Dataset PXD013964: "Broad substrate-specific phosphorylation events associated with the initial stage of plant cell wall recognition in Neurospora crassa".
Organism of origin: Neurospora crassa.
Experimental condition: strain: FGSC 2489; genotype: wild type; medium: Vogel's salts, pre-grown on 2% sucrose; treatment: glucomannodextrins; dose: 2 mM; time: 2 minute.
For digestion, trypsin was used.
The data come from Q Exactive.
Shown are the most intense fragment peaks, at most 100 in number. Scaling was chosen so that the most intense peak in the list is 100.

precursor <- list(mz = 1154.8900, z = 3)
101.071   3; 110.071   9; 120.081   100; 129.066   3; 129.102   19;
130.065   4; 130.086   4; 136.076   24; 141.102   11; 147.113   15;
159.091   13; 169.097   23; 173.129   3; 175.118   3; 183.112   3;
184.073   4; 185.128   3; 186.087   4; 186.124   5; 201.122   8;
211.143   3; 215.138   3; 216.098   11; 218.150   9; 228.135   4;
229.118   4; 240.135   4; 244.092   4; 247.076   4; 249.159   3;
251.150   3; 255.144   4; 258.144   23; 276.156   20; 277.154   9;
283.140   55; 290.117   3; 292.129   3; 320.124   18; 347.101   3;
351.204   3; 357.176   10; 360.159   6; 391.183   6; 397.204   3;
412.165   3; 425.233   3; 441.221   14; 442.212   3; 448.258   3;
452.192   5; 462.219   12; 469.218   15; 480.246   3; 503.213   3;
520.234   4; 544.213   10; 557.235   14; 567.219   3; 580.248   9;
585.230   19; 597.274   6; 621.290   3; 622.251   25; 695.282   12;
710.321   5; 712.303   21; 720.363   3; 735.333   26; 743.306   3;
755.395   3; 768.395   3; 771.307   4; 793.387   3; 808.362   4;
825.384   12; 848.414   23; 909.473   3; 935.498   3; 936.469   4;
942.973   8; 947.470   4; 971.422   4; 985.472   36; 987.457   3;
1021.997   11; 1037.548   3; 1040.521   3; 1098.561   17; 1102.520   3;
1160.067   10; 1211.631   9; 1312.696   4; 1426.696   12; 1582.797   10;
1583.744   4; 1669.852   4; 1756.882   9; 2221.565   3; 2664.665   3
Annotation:
- 147.113: y(1)
- 276.156: y(2)
- 391.183: y(3)
- 462.219: y(4)
- 622.251: y(5)
- 735.333: y(6)
- 848.414: y(7)
- 985.472: y(8)
- 1098.561: y(9)
- 1211.631: y(10)
- 1312.696: y(11)
- 1582.797: y(14)
- 1669.852: y(15)
- 1756.882: y(16)
- 942.973: y(18)(2+)
- 1021.997: y(20)(2+)
- 1160.067: y(22)(2+)
- 320.124: b(3)
- 129.102: y(1)-18
- 130.086: y(1)-17
- 258.144: y(2)-18
- 585.230: b(6)-17
- 771.307: b(7)-17
- 292.129: a(3)
- 129.066: int. AG
- 141.102: int. PA-28
- 169.097: int. PA
- 173.129: int. LS-28
- 183.112: int. LS-18
- 186.087: int. AN
- 201.122: int. LS
- 215.138: int. TL
- 216.098: int. NT
- 229.118: int. DI
- 244.092: int. QD
- 249.159: int. IY-28
- 251.150: int. LH
- 277.154: int. IY
- 283.140: int. PAN
- 347.101: int. C(cam)AD
- 357.176: int. QDI
- 469.218: int. PANW
- 544.213: int. NWQD
- 597.274: int. PANWQ
- 712.303: int. PANWQD
- 101.071: Imm-Q
- 110.071: Imm-H
- 120.081: Imm-F
- 136.076: Imm-Y
- 159.091: Imm-W
ID: DGFPANWQDIYLSAGASSGVNTLLHIIC(cam)ADEK (confidence 99%)
Modifications: carbamidomethylation on C28 | Chemical formula: C153H232N40O50S | Precursor error: -2.3 ppm | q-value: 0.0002 | Source protein: Glutamate pyruvate transaminase (ala, Q7RZ96) | Residues: 218-249 | Taxon: Neurospora crassa | Neutral mass: 3461.648 Da